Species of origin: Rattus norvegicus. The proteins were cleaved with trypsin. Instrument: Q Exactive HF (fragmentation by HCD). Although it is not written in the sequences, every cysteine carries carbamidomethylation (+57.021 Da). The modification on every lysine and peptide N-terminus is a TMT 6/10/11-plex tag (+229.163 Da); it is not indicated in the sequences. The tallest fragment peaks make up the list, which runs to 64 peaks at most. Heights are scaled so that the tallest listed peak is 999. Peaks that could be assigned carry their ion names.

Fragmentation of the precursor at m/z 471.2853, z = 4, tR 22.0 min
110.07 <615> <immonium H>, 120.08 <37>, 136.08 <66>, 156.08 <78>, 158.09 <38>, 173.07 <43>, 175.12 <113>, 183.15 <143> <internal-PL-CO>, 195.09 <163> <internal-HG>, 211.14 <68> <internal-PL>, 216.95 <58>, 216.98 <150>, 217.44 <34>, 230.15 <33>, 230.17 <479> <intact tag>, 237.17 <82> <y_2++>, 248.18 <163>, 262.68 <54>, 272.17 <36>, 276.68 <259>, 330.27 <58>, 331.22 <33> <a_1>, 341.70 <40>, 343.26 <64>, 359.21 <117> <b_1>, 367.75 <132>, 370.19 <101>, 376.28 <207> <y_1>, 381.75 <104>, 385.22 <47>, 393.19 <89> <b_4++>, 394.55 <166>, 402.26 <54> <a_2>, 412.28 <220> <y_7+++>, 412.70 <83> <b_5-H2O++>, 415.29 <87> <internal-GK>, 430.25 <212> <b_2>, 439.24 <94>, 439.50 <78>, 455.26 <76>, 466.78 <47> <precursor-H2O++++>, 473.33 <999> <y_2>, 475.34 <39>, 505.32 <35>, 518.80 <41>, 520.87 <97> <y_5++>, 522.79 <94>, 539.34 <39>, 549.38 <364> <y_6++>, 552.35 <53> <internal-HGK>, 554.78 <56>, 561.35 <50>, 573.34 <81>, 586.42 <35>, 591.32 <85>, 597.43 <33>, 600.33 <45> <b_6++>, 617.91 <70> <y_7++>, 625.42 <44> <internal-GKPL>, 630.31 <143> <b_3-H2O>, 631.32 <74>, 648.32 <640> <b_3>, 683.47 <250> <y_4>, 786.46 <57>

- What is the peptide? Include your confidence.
  EAW[Dioxidation]HGKPLPK, 90%

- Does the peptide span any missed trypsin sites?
  It has none.

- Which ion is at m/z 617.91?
  That's y_7++ at m/z 617.91, in other words the last 7 residues (HGKPLPK), charge 2+.

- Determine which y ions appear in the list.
  y1, y2, y4, y5, y6 and y7.